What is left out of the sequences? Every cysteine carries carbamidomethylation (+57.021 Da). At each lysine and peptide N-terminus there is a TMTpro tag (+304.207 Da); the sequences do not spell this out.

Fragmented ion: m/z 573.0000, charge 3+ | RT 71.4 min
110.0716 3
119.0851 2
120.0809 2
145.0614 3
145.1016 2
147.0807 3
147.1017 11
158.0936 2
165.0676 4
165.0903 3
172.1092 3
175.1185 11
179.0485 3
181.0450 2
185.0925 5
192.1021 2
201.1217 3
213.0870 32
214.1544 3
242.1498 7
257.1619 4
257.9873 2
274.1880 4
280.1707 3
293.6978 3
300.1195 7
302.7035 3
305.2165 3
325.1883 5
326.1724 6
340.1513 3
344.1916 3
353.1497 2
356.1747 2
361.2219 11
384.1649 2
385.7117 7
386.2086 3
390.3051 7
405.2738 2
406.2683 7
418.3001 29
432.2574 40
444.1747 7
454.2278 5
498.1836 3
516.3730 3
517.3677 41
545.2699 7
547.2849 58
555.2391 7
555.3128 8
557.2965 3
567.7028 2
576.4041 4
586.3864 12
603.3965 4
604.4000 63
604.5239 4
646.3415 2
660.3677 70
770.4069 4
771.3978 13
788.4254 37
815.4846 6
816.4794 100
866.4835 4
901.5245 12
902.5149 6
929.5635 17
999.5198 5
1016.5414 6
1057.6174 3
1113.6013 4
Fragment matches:
y1-NH3	158.09
y3-H2O(2+)	172.11
y1	175.12
internal-SP	185.09
internal-PD	213.09
internal-LQ-CO	214.15
internal-LQ	242.15
y2-NH3	257.16
y2	274.19
internal-SPD	300.12
cleaved tag	305.22
internal-PDL	326.17
y3-NH3	344.19
y3	361.22
y7-H2O(2+)	385.71
y7-NH3(2+)	386.21
a1	390.31
b1	418.30
y4	432.26
internal-PDLQ	454.23
b2	517.37
y5	547.28
y10(2+)	557.30
a3	576.40
b3-H2O	586.39
b3	604.40
y6	660.37
y7-H2O	770.41
y7-NH3	771.40
y7	788.43
b5	816.48
y8	901.52
y8 iso1	902.51
b6	929.56
y9-NH3	999.52
y9	1016.54
b7	1057.62
y10	1113.60
Shortlist:
1. LVSPDLQLDASVR: 99%
PTMs: only the fixed ones; Calculated mass: 1715.9742 Da; Precursor error: +2.3 ppm; Intensity explained: 83%; Bond coverage: 12 of 12; Precursor neutral mass: 1715.978 Da; Order not fixed by the main ion series: none

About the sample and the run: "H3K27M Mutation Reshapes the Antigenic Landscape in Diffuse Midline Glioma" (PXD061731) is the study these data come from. Biological source: Homo sapiens. Experimental condition: strain: BT245; material: cells; genotype: H3K27M mutant (parental); health: diffuse midline glioma, H3K27-altered; treatment: untreated; medium: tumour stem medium; extract: HLA class I immunoprecipitation (W6/32). Cleaved with trypsin. Tandem mass spectra were obtained on Orbitrap Exploris 480 by means of HCD fragmentation.